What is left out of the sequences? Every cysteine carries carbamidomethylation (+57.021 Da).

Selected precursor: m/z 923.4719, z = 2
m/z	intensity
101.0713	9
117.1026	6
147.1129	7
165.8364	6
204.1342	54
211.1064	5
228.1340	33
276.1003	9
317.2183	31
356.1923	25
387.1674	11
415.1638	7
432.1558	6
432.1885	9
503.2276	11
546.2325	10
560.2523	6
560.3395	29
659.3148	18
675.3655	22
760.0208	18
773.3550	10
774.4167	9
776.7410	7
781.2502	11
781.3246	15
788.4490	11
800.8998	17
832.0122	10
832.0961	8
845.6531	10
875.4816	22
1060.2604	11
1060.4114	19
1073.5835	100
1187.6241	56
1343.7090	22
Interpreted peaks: y1 147.1129, y2 204.1342, y3 317.2183, y6 560.3395, y7 675.3655, y8 788.4490, y9 875.4816, y11 1073.5835, y12 1187.6241, y14 1343.7090, b2 228.1340, b3 356.1923, b4 503.2276, b5 560.2523, b6 659.3148, b7 773.3550, y16-H2O^2 800.8998, b2-NH3 211.1064, internal QM(+15.99) 276.1003, internal QM(+15.99)GV 432.1885, imm Q 101.0713
Possible identities: {"VQQM(+15.99)GVNPTSIDSGVIGK": "firm"}
Modifications: oxidation on M4 | Elemental formula: C77H132N22O28S | Mass error: -0.5 ppm | Backbone bonds with an ion: 13 of 17 | Source protein: Aprataxin (Aptx, Q7TQC5) | Stretches of unproven order: V1-Q2, P8-T9, S13-V15

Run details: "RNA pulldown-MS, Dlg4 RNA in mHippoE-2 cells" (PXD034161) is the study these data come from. The analysed material came from Mus musculus. Experimental condition: strain: mHippoE-2; material: hippocampal cell line lysate; extract: RNA pulldown, streptavidin-agarose, biotin elution. The protein sample was treated with trypsin for digestion. Measured on Q Exactive HF.